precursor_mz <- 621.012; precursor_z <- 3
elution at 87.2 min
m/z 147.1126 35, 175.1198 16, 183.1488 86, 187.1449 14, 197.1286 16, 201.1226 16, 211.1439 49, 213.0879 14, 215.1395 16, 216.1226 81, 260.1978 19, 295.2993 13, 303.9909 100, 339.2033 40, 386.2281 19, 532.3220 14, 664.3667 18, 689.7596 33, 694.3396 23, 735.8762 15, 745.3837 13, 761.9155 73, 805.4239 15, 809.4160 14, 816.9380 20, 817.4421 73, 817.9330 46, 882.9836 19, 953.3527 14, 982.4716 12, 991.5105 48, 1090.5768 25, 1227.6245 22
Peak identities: 147.11: y1 +K; 260.20: y2 +L; 187.14: y3++ +L; 805.42: y7; 991.51: y8 +W; 1090.58: y9 +V; 1227.62: y10 +H; 761.92: y13++ +PVV; 211.14: b2 +PL; 339.20: b3 +Q; 386.23: b7++; 816.94: y14-H2O++; 817.44: y14-NH3++; 735.88: b13-H2O++; 183.15: a2; 197.13: PV internal; 215.14: TL internal; 532.32: PVVHV internal
Best candidate: PLQPVVHVWDSETLLK, 0.99
Modified residues: none
Theoretical neutral mass: 1860.0145 Da
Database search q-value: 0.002
Neutral mass: 1860.014 Da
Order taken from the database: P1-L2, P4-V6, D10-T13

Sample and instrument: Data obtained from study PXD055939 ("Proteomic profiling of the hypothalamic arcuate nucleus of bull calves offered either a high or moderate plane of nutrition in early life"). Taxon: Bos taurus. The sample: material: hypothalamic arcuate nucleus. Protease used: trypsin. The instrument in this experiment was Q Exactive HF; ions were fragmented by HCD.